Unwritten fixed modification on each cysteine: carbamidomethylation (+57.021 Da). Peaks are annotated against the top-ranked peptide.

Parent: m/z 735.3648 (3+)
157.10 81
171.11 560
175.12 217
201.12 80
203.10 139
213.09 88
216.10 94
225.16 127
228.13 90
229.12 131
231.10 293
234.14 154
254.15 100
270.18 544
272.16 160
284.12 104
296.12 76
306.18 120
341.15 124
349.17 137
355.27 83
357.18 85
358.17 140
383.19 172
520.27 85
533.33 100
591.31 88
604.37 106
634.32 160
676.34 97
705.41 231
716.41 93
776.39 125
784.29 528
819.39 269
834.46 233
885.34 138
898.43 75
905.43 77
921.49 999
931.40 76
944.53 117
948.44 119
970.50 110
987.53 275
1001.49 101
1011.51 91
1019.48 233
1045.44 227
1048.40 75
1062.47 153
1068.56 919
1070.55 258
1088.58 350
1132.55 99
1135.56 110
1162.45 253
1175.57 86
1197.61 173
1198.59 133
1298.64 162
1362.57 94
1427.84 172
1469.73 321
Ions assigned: 234.14 y2 +SK; 349.17 y3 +D; 520.27 y4 +K[+43.0058]; 634.32 y5 +N; 819.39 y7 +NA; 948.44 y8 +E; 1062.47 y9 +N; 1175.57 y10 +L; 171.11 b2 +GL; 270.18 b3 +V; 931.40 y8-17; 898.43 b9-18; 1011.51 b10-18; 357.18 int. VEQ
Best match: GLVEQTNSSLLNENANK[+43.0058]DSK (prob. 90%)
Elemental formula: C89H150N28O37; Calculated mass: 2203.0717 Da; Matched intensity: 22%; Residues the ladder does not order: G1-L2, E4-L10, N14-A15, S19-K20

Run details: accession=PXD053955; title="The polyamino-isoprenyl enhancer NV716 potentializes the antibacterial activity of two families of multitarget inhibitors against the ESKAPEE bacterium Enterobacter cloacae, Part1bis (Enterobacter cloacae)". The biological material was derived from Enterobacter cloacae. Sample details: strain: ATCC 23355; material: cell lysate; extract: streptavidin enrichment of click-labelled proteins. Proteolytic enzyme: trypsin. The instrument was Q Exactive Plus. Processing: isotope clusters collapsed and converted to charge 1; other peaks left as measured.